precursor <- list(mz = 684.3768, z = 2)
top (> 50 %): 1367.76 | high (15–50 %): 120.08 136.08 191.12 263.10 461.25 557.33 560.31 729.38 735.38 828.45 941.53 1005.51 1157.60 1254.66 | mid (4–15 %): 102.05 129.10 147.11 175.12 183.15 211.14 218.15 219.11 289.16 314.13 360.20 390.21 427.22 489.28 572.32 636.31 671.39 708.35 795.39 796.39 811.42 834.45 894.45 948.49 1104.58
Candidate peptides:
- LPSEIVGDPLEAK | 0.99
Elemental formula: C61H102N14O21; Monoisotopic mass: 1366.7344 Da; Mass error: +3.4 ppm; Matched intensity: 33%; Measured neutral mass: 1366.739 Da; Order not fixed by the main ion series: S3-E4, G7-D8, P9-E11
Peak identities:
m/z 102.05: imm. E
m/z 129.10: y1-H2O
m/z 147.11: y1
m/z 183.15: a2
m/z 211.14: b2
m/z 218.15: y2
m/z 314.13: internal-PSE
m/z 427.22: b4
m/z 557.33: y5
m/z 729.38: y7
m/z 811.42: b8
m/z 828.45: y8
m/z 941.53: y9
m/z 1157.60: y11
m/z 1254.66: y12

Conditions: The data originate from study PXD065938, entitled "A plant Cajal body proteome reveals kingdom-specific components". Sample: Nicotiana benthamiana. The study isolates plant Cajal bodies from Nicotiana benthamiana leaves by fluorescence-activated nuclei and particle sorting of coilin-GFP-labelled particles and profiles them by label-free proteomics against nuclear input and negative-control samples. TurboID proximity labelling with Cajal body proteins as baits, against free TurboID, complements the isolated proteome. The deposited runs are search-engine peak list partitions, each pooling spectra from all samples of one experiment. Experimental condition: material: leaf nuclear fractions and isolated Cajal bodies; extract: fluorescence-activated sorted nuclei and particles, crosslink reversed; method: label-free, Orbitrap Exploris 480, top20 HCD; pooled peak list. Digestion enzyme: trypsin. Fragments with a clear isotope pattern were recalculated as singly charged ions.